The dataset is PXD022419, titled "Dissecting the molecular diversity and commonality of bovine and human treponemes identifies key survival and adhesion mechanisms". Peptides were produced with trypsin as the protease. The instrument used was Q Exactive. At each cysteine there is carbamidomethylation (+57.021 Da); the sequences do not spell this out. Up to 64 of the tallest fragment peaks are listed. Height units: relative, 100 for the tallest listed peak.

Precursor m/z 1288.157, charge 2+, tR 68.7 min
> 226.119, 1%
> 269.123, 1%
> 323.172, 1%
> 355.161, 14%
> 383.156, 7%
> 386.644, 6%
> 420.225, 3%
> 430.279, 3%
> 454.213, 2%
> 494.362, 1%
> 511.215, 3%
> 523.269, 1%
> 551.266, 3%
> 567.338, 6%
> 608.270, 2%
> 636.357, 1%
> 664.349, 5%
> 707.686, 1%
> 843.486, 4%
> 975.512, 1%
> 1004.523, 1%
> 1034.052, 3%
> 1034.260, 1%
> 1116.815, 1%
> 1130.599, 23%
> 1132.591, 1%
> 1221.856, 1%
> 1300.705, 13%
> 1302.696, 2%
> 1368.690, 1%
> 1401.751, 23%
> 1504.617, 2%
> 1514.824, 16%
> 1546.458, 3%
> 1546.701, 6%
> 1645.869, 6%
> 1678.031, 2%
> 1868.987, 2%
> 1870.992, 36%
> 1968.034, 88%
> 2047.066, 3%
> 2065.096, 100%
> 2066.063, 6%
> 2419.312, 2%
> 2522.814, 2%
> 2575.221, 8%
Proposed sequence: (-17.03)-QGDVQPPPQMITGIGTEYIHGVVR - 99%
Calculated monoisotopic mass: 2574.2901 Da; Explained intensity: 86%; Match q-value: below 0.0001; Precursor neutral mass: 2574.299 Da; Order taken from the database: Q1-V4, P8-Q9, G13-I14, G15-E17, Y18-I19, G21-R24
Explained peaks: 226.119 int(QP), 323.172 int(QPP), 355.161 a4, 383.156 b4, 420.225 int(QPPP), 430.279 y4, 454.213 int(PPQM), 511.215 b5, 551.266 int(PPPQM), 567.338 y5, 608.270 b6, 664.349 int(PPPQMI), 843.486 y7, 975.512 y18-H2O^2, 1130.599 y10, 1300.705 y12, 1401.751 y13, 1514.824 y14, 1645.869 y15, 1870.992 y17, 1968.034 y18, 2065.096 y19